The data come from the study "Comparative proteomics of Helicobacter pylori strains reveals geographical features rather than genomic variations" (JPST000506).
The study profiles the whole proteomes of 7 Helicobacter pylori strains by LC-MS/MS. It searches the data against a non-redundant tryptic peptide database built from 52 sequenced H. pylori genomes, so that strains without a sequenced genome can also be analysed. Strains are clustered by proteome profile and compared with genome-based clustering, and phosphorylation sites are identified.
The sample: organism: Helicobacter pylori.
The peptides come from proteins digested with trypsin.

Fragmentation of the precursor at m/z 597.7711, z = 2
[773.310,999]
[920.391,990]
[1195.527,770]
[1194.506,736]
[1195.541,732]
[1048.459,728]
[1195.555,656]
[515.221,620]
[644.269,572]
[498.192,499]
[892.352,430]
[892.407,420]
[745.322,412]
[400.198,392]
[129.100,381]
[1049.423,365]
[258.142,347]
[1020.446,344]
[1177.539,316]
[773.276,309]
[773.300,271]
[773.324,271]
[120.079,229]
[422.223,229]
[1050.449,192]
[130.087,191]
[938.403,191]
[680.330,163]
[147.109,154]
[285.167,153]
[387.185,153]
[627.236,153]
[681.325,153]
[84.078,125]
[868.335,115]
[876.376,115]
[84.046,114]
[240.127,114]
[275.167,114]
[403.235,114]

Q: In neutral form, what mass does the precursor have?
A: 1193.528 Da = 2 × (m/z − 1.00728).

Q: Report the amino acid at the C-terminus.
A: Lysine, i.e. K.

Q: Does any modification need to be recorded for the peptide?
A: No modification to report.

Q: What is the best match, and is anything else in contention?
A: RQDDEEFQK
Reliability: 99%
Alternative assignments: none

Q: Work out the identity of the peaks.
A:
b6 773.31
b7 920.39
b8 1048.46
b4 515.22
b5 644.27
b4-NH3 498.19
y7-H2O 892.35
b3 400.20
y2-NH3 258.14
y8-H2O 1020.45
F immonium 120.08
y1-NH3 130.09
y5 680.33
b2 285.17
b5-NH3 627.24
E-H2O immonium 84.05
y2 275.17

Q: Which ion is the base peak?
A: Peak at m/z 773.310, assigned b6: the first 6 residues (RQDDEE), charge 1+.

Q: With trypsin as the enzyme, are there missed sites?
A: 1 missed, following R1.

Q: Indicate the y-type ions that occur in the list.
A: y2 and y5.